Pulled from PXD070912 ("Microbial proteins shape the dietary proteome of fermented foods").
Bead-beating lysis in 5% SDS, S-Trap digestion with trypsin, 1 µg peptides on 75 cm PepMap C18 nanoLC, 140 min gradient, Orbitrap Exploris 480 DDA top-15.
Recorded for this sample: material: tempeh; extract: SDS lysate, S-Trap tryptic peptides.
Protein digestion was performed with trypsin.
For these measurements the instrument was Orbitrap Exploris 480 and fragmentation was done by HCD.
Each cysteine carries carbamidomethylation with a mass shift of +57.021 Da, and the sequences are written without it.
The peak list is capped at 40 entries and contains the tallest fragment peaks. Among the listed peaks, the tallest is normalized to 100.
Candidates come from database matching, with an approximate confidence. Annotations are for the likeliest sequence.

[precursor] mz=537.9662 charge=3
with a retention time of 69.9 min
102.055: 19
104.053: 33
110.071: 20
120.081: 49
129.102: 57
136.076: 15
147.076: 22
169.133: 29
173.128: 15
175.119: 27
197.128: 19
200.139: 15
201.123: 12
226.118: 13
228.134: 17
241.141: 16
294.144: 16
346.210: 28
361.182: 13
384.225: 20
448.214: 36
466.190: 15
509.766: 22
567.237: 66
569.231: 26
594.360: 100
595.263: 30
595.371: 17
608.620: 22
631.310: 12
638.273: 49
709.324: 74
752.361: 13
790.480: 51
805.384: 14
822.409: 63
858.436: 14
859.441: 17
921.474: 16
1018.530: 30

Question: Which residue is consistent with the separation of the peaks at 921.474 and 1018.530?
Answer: The difference is 97.056, which corresponds to proline (P), residue mass 97.053.

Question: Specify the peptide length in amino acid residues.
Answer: It has 15 residues.

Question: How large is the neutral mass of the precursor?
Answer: Mass (neutral) 1610.877 Da, computed as (m/z − 1.00728) × 3.

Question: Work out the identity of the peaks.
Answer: 175.119 = y1 +R; 361.182 = y3 +GE; 448.214 = y4 +S; 709.324 = y6 +NF; 822.409 = y7 +L; 921.474 = y8 +V; 1018.530 = y9 +P; 509.766 = y9^2; 200.139 = b2 +KA; 384.225 = b4 +SP; 241.141 = b5^2 +P; 594.360 = b6 +L; 346.210 = b7^2 +P; 790.480 = b8 +V; 805.384 = y7-17; 169.133 = internal PV-28; 197.128 = internal PV; 228.134 = internal LN; 102.055 = imm E; 120.081 = imm F

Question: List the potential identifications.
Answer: KASPPLPVLNFSGER
Chance of being right: 99%
Also possible: none

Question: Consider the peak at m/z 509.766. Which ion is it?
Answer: The peak at m/z 509.766 is the ion y9^2, which here means the last 9 residues (PVLNFSGER), charge 2+.

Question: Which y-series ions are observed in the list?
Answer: y1, y3, y4, y6, y7, y8 and y9.

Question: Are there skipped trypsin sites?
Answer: Number missed: 1, directly after K1.